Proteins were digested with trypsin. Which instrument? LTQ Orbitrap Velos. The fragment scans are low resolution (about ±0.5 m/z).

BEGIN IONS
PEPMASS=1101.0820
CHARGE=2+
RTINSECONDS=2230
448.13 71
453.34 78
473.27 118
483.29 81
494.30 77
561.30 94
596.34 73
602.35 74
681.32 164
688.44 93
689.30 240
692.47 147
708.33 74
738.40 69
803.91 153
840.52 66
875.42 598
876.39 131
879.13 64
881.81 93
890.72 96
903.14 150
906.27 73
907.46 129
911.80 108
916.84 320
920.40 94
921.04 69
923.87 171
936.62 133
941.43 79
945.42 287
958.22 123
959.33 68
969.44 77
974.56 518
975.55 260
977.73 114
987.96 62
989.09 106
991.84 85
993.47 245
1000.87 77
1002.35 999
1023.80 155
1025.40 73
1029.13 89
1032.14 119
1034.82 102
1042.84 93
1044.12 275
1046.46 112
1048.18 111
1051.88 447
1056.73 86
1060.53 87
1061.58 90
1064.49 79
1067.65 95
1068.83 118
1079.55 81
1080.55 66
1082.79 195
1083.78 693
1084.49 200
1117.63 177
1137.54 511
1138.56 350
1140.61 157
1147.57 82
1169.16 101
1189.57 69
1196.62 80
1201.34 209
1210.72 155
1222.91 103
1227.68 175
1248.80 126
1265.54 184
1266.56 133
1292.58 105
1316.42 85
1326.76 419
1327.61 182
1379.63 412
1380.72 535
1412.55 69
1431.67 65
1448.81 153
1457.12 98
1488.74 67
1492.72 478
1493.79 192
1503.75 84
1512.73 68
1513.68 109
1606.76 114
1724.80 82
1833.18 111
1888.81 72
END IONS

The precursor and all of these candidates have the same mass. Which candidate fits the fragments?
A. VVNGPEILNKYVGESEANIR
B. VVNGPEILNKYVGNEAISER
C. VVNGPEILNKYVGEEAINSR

VVNGPEILNKYVGESEANIR, choice A.

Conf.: 99%
Interpreted peaks:
| m/z | ion |
|---|---|
| 1002.35 | y18++ |
| 875.42 | y8+ |
| 974.56 | y9+ |
| 1137.54 | y10+ |
| 1492.72 | y13+ |
| 1051.88 | y19++ |
| 1326.76 | b12+ |
| 1379.63 | y12+ |
| 1138.56 | y10+ isotope |
| 916.84 | y16++ |
| 975.55 | y9+ isotope |
| 689.30 | y6+ |
| 1493.79 | y13+ isotope |
| 1265.54 | y11+ |
| 1327.61 | b12+ isotope |
| 1227.68 | b11+ |
| 681.32 | a7+ or y12-H2O++ |
| 1210.72 | b11-NH3+ |
| 692.47 | b13++ or b7-NH3+ |
| 1266.56 | y11+ isotope |
| 936.62 | b9+ |
| 876.39 | y8+ isotope |
| 473.27 | y4+ |
| 1064.49 | b10+ |
| 602.35 | y5+ |
| 596.34 | b6+ |
| 1512.73 | b14+ |